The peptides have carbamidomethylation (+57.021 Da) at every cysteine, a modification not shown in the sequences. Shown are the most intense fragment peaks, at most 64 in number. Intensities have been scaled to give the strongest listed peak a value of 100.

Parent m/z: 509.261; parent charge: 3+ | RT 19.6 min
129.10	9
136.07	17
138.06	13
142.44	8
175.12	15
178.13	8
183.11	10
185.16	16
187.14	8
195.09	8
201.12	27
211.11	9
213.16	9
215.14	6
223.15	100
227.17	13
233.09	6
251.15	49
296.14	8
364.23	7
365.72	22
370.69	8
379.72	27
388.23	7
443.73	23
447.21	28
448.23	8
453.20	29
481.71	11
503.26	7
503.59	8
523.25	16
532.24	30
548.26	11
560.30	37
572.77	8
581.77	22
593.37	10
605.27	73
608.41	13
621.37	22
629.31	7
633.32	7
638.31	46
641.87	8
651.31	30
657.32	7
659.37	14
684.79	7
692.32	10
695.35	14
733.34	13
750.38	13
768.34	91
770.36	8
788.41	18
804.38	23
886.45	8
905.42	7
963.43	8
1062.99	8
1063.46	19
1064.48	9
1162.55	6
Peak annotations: 223.15 [a2]; 768.34 [y7]; 605.27 [y6]; 251.15 [b2]; 638.31 [y12 2+]; 532.24 [y10 2+]; 453.20 [y8 2+]; 379.72 [b7 2+]; 201.12 [internal VT]; 581.77 [y11 2+]; 621.37 [b6]; 1063.46 [y10]; 136.07 [immonium Y]; 185.16 [internal LV-CO]; 175.12 [y1]; 227.17 [internal IL]; 548.26 [y5]; 481.71 [y9 2+]; 183.11 [internal VT-H2O]; 593.37 [a6]; 213.16 [internal LV]; 572.77 [y11-H2O 2+]; 195.09 [internal GH]; 629.31 [y12-H2O 2+]; 388.23 [y4]; 364.23 [b3]; 503.26 [parent-H2O 3+]; 1162.55 [y11]
Peptide: HILVTGHYGCGGVR
Reliability: 0.99
Also possible: n/a
Mods: only the fixed ones
Molecular formula: C66H104N22O18S
Observed mass: 1524.761 Da
Residues whose order the peaks leave open: H1-I2, G11-V13

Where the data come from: Enzyme: trypsin. Fragmentation was carried out by HCD, with Orbitrap Exploris 480 as the instrument.